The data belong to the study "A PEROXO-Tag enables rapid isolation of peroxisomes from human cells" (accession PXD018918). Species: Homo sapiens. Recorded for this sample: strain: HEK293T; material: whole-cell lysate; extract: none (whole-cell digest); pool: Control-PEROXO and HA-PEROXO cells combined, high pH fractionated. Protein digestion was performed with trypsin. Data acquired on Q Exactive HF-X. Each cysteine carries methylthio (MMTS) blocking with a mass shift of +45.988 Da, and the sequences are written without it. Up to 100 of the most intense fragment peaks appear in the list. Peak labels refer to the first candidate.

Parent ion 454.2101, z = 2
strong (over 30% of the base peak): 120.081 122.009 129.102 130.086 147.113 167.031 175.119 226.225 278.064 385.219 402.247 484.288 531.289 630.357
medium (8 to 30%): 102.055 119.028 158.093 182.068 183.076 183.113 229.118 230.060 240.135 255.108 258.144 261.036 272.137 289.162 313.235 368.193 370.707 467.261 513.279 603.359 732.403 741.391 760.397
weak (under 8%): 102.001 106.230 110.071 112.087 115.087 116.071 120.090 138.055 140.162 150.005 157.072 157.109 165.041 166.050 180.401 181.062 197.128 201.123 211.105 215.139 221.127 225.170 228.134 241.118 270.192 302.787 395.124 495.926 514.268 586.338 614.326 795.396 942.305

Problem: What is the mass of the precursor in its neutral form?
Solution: Take the m/z, subtract 1.00728, multiply what remains by 2, and you get 906.406 Da.

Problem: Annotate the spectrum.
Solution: 175.119 y1; 289.162 y2; 402.247 y3; 531.289 y4; 630.357 y5; 278.064 b2; 157.109 y1-H2O; 158.093 y1-NH3; 272.137 y2-NH3; 385.219 y3-NH3; 513.279 y4-H2O; 741.391 y6-NH3; 370.707 y6-H2O^2; 261.036 b2-NH3; 122.009 a1; 102.055 Imm-E; 112.087 Imm-R-NH3

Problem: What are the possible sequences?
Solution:
#1 CQVELNR (confidence 99%)